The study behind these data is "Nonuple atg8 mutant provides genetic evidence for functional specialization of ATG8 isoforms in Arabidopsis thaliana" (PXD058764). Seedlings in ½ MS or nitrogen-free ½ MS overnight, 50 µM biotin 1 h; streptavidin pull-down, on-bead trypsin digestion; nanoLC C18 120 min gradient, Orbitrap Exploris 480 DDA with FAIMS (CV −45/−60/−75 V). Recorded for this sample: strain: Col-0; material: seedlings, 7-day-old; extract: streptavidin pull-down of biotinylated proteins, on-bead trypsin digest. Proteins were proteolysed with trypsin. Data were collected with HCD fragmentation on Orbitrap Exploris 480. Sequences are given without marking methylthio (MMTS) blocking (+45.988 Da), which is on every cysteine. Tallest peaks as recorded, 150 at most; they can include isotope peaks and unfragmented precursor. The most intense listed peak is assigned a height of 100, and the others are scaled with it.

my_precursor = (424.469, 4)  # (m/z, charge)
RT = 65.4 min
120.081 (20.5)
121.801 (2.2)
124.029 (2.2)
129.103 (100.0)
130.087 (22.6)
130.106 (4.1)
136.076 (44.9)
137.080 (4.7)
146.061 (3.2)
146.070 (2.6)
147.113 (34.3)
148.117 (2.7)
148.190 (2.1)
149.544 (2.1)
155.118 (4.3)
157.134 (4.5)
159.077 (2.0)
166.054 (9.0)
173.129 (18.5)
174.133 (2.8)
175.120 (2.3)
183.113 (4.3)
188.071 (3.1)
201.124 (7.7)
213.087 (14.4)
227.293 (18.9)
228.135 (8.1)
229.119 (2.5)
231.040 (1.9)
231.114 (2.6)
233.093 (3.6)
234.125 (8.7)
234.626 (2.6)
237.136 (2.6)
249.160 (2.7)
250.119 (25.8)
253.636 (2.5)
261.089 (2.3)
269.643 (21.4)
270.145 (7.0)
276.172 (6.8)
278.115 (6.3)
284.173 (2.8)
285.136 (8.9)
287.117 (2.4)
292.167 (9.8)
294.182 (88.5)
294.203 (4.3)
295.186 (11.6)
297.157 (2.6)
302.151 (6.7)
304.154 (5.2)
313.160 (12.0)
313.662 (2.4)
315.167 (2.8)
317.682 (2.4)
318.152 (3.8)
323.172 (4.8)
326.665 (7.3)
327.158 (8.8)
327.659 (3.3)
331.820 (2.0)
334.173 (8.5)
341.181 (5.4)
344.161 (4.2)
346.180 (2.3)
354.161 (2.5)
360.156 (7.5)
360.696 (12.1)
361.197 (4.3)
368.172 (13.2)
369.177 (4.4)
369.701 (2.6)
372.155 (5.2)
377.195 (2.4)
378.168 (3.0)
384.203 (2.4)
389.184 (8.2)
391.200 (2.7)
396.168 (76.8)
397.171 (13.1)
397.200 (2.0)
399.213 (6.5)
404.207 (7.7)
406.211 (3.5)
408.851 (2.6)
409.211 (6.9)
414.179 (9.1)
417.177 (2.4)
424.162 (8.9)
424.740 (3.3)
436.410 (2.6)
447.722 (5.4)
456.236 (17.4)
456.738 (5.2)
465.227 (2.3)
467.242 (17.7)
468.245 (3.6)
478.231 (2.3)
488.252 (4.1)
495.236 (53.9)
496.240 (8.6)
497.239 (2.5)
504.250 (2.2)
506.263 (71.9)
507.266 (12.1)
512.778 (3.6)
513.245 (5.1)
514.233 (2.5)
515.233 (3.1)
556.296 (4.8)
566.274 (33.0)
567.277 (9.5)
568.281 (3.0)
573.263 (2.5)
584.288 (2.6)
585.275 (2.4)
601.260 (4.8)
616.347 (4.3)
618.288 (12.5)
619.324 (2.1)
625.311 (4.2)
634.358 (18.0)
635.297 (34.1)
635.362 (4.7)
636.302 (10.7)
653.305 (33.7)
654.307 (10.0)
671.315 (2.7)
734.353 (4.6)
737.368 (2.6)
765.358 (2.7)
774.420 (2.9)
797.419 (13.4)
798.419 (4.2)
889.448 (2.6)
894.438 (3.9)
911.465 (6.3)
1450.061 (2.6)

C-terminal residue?
That is lysine (K).

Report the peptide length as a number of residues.
14 residues long.

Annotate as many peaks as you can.
| m/z | ion |
|---|---|
| 147.113 | y1 +K |
| 294.182 | y2 +F |
| 409.211 | y3 +D |
| 506.263 | y4 +P |
| 253.636 | y4(2+) |
| 634.358 | y5 +K |
| 317.682 | y5(2+) |
| 797.419 | y6 +Y |
| 399.213 | y6(2+) |
| 911.465 | y7 +N |
| 456.236 | y7(2+) |
| 512.778 | y8(2+) +L |
| 556.296 | y9(2+) +S |
| 414.179 | b3 +EFH |
| 513.245 | b4 +V |
| 584.288 | b5 +A |
| 671.315 | b6 +S |
| 129.103 | y1-H2O |
| 130.087 | y1-NH3 |
| 276.172 | y2-H2O |
| 391.200 | y3-H2O |
| 488.252 | y4-H2O |
| 616.347 | y5-H2O |
| 894.438 | y7-NH3 |
| 447.722 | y7-NH3(2+) |
| 396.168 | b3-H2O |
| 495.236 | b4-H2O |
| 566.274 | b5-H2O |
| 653.305 | b6-H2O |
| 327.158 | b6-H2O(2+) |
| 159.077 | int AS |
| 173.129 | int SL-CO |
| 183.113 | int SL-H2O |
| 201.124 | int SL |
| 213.087 | int PD |
| 228.135 | int LN |
| 237.136 | int HV |
| 250.119 | int NY-CO |
| 278.115 | int NY |
| 285.136 | int FH |
| 292.167 | int YK |
| 297.157 | int SLN-H2O |
| 315.167 | int SLN |
| 341.181 | int KPD |
| 360.156 | int PDF |
| 384.203 | int FHV |
| 406.211 | int NYK |
| 478.231 | int SLNY |
| 504.250 | int YKPD |
| 120.081 | immonium F |
| 136.076 | immonium Y |
| 130.106 | y1-H2O 13C |
| 137.080 | immonium Y 13C |
| 148.117 | y1 13C |
| 174.133 | int SL-CO 13C |
| 295.186 | y2 13C |
| 327.659 | b6-H2O(2+) 13C |
| 397.171 | b3-H2O 13C |
| 456.738 | y7(2+) 13C |
| 496.240 | b4-H2O 13C |
| 497.239 | b4-H2O 13C2 |
| 507.266 | y4 13C |
| 567.277 | b5-H2O 13C |
| 568.281 | b5-H2O 13C2 |
| 635.362 | y5 13C |
| 654.307 | b6-H2O 13C |
| 798.419 | y6 13C |

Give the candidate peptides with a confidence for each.
1. EFHVASLNYKPDFK 99%

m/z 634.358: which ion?
The annotation at m/z 634.358 is y5, which stands for the last 5 residues (KPDFK), charge 1+.

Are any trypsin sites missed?
None.